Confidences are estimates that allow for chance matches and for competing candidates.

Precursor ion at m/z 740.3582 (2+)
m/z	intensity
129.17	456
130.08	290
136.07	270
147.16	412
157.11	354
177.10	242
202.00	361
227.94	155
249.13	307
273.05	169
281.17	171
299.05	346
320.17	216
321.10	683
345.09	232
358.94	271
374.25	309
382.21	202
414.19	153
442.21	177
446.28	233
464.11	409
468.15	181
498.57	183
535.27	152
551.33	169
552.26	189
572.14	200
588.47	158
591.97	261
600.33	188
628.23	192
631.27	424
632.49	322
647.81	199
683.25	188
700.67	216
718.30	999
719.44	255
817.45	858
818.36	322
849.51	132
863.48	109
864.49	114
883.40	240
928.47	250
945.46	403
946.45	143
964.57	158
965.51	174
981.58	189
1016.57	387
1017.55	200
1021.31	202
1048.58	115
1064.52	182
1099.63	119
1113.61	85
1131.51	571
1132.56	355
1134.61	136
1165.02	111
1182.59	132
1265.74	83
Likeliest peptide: SGGFDAQVSQEQVK (confidence 0.99)
Modifications: none | Elemental formula: C62H98N18O24 | Theoretical neutral mass: 1478.7001 Da | Error: +1.2 ppm | Matched intensity: 45% | Protein: Uncharacterized protein NKAPD1 isoform X1 (nkapd1.S, A0A310TM09) | Location: 79-92 | Species: Xenopus laevis
Interpreted peaks:
147.16	y(1)
374.25	y(3)
631.27	y(5)
718.30	y(6)
817.45	y(7)
945.46	y(8)
1016.57	y(9)
1131.51	y(10)
202.00	b(3)
464.11	b(5)
535.27	b(6)
928.47	y(8)-NH3
321.10	a(4)
719.44	y(6) iso1
818.36	y(7) iso1
946.45	y(8) iso1
1017.55	y(9) iso1
1132.56	y(10) iso1

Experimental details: This sample is of Xenopus laevis origin. Sample conditions: material: egg extract; extract: biotinylated H3.3 N-terminal tail peptide pull-down, streptavidin beads. Digest: trypsin. Spectra were acquired by HCD fragmentation; the instrument was Orbitrap Fusion. Expect fragment mass errors of up to 0.5 m/z.